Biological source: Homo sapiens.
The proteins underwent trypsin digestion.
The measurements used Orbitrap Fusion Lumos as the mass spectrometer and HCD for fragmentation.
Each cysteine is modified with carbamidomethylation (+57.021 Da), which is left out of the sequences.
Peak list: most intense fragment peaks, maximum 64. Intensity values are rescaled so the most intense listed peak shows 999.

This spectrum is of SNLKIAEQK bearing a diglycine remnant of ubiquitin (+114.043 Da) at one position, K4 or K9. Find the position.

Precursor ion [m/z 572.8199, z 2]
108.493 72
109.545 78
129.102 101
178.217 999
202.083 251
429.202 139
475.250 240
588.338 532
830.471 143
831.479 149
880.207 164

The ion evidence from y_4 at 475.250 and y_5 at 588.338 matches a modified K4 and not a modification on K9. The site is K4: SNLK[GG]IAEQK.

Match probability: 99%
Peak labels:
475.250 → y_4
588.338 → y_5
830.471 → y_6
202.083 → b_2
129.102 → y_1-H2O
831.479 → y_6 isotope